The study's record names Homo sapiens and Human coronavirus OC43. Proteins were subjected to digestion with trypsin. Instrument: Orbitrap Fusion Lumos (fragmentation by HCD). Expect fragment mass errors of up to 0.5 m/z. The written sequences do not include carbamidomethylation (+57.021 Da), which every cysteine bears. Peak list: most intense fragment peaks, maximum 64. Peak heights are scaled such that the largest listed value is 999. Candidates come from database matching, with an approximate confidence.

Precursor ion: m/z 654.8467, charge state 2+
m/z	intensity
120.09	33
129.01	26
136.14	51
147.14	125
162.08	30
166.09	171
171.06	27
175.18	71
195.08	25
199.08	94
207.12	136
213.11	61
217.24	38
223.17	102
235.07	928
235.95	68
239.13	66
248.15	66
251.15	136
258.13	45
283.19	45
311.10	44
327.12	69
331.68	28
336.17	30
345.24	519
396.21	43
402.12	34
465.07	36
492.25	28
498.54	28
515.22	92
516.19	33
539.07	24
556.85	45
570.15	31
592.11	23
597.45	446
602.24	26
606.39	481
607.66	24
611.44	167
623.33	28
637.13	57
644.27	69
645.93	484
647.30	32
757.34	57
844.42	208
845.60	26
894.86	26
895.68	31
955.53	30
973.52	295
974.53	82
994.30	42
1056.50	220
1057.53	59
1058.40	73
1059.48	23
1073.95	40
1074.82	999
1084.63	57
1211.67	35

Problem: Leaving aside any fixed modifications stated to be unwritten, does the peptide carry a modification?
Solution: The answer is no.

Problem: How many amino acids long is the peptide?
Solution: 11 residues in total.

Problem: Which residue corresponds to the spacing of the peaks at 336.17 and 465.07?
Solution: The two peaks differ by 128.90; this matches glutamate (E), residue mass 129.04.

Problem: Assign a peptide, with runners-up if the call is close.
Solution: PHTESLELQVR - 99%

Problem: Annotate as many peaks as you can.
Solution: 175.18 y1 | 207.12 a2 | 217.24 b2-H2O | 235.07 b2 | 336.17 b3 | 402.12 y3 | 465.07 b4 | 515.22 y4 | 516.19 y4 13C | 597.45 y10-H2O++ | 606.39 y10++ | 644.27 y5 | 645.93 parent-H2O++ | 647.30 b6-H2O | 757.34 y6 | 844.42 y7 | 845.60 y7 13C | 955.53 y8-H2O | 973.52 y8 | 974.53 y8 13C | 1056.50 y9-H2O | 1074.82 y9 | 1211.67 y10